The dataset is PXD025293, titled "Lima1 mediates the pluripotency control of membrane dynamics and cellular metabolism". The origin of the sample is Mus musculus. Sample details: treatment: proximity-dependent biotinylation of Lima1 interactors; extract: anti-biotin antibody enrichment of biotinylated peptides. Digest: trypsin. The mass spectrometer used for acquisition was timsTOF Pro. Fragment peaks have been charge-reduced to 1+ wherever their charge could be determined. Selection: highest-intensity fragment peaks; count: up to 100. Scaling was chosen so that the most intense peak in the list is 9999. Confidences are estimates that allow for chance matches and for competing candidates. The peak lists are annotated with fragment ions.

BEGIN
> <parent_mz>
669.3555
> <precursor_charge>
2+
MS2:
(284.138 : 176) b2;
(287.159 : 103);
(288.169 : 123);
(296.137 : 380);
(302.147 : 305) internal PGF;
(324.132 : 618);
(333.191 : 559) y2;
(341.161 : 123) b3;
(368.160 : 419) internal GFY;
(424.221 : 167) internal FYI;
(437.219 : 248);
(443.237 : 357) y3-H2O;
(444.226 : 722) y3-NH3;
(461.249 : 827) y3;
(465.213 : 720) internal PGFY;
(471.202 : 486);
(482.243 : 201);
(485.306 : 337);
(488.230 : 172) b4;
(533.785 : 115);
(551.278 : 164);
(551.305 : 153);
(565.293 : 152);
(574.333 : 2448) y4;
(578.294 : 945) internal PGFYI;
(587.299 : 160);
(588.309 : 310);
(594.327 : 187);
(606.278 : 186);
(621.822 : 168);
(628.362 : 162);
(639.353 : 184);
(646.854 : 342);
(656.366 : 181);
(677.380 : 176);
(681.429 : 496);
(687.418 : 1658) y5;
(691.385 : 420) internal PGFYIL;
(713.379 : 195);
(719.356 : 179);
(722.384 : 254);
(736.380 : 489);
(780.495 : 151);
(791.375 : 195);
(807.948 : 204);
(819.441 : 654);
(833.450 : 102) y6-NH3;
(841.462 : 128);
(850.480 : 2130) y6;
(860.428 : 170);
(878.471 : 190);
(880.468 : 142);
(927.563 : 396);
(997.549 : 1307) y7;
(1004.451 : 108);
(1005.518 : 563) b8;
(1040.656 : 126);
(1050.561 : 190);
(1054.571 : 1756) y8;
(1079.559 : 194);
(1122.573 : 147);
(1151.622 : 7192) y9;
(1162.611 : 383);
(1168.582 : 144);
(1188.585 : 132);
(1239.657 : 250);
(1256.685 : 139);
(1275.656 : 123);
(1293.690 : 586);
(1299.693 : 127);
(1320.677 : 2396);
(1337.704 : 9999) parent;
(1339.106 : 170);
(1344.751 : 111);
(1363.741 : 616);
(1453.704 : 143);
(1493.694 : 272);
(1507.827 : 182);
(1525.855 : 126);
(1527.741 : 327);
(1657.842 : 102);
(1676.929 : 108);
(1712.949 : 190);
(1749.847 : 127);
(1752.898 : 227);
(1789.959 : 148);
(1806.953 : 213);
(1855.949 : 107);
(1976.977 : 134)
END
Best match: WPGFYILQWK, 0.99
Formula: C70H92N14O13; Theoretical neutral mass: 1336.6968 Da; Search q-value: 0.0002; Source protein: SEC14-like protein 1 (Sec14l1, A8Y5H7); Protein positions: 628-637; Taxon: Mus musculus; Neutral mass: 1336.696 Da; Order not shown by the fragments: W9-K10